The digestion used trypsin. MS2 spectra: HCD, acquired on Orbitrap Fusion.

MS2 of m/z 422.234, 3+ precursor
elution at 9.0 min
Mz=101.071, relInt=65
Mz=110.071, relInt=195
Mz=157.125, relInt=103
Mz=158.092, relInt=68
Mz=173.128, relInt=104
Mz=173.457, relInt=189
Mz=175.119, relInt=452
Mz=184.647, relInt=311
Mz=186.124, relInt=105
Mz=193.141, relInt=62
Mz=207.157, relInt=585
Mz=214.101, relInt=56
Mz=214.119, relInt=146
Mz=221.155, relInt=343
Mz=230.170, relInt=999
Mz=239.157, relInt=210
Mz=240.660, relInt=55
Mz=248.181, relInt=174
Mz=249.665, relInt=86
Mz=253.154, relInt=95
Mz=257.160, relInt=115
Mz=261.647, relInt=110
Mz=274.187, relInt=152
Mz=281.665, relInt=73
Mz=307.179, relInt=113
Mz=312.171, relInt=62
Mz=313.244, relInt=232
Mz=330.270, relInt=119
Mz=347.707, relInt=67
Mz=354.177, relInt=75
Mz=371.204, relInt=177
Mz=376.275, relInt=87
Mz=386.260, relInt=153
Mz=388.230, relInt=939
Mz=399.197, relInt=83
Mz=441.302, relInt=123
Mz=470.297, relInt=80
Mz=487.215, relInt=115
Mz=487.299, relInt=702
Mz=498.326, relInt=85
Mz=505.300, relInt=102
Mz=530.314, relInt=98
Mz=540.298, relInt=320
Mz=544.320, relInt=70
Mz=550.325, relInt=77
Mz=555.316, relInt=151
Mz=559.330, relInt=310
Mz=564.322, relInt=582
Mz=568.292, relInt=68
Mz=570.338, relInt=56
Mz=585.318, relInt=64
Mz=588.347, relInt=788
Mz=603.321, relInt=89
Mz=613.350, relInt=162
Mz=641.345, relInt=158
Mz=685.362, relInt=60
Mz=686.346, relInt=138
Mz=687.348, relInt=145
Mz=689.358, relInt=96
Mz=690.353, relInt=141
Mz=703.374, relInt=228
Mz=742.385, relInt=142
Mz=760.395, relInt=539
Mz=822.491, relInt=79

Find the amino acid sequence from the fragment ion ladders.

Precursor record: m/z 422.234 | charge 3+ | neutral mass 1263.680 Da.

y series (read from the C-terminus; start 19.018, water plus a proton):
y1 175.119: +156.101 = R
y2 274.187: +99.068 = V
y3 388.230: +114.043 = N
y4 487.299: +99.069 = V
y5 588.347: +101.048 = T
y6 703.374: +115.027 = D
y7 760.395: +57.021 = G
From the last y ion up to MH+: 504.29 = a gap, perhaps K(+229.16) + M(+15.99)

These singly charged ions give only part of the sequence: [504.29 Da]GDTVNVR.

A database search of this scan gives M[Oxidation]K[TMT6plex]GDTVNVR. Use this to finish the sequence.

504.29 = M[Oxidation]K[TMT6plex] (calculated 504.293)
Whole peptide: calculated 1263.681 Da, measured 1263.680.

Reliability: secure
Identified fragments:
ion	m/z
y1	175.119
y2	274.187
y3	388.230
y4	487.299
y5	588.347
y6	703.374
y7	760.395
y8++	559.330
b2	505.300
b2++	253.154
b3++	281.665
y1-NH3	158.092
y2-NH3	257.160
y3-NH3	371.204
y5-H2O	570.338
y6-H2O	685.362
y6-NH3	686.346
y7-H2O	742.385
y8-H2O++	550.325
b2-CH4SO	441.302
b3-CH4SO	498.326
b4-CH4SO	613.350
int VN-CO	186.124
int VN	214.119
int K[TMT6plex]GD	530.314
cleaved tag	230.170